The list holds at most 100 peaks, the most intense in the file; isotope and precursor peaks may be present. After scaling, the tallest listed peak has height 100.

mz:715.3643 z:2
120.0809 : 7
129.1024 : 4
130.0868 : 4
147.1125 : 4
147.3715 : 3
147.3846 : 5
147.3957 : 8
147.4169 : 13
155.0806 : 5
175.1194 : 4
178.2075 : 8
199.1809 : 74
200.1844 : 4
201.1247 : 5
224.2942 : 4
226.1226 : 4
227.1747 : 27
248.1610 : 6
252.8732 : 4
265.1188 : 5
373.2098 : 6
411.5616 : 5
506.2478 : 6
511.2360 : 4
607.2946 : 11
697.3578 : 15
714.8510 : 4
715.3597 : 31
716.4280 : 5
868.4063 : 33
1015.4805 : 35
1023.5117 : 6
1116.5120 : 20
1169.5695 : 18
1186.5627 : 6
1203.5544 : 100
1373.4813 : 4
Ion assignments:
imm F: 120.0809
y1-18: 129.1024
y1-17: 130.0868
y1: 147.1125
a2: 199.1809
a2 iso1: 200.1844
int(LS): 201.1247
b2: 227.1747
y2: 248.1610
y4: 506.2478
y5: 607.2946
y7: 868.4063
y8: 1015.4805
y9: 1116.5120
y10: 1203.5544
Peptide: LLSTFNFTEETK (prob. 99%)
Modified residues: none
Chemical formula: C65H100N14O22
Calculated monoisotopic mass: 1428.7137 Da
Mass error: +0.3 ppm
Intensity explained: 67%
Backbone bonds with an ion: 8 of 11
Taxon: Trichoplusia ni
Precursor neutral mass: 1428.714 Da
Order not fixed by the main ion series: N6-F7

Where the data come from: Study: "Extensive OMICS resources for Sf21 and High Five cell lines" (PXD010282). The study covers Spodoptera frugiperda and Trichoplusia ni. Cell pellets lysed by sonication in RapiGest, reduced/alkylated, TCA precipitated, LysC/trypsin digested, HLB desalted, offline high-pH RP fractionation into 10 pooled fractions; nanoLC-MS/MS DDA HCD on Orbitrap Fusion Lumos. Conditions of this sample: strain: High Five; material: cells; extract: tryptic peptides, high pH reversed-phase prefractionated; method: MaxQuant Andromeda peak list, HCD FTMS. Proteolysis was carried out with trypsin. These are deconvoluted peaks, so an ion of higher charge, the precursor included, can appear at its 1+ m/z.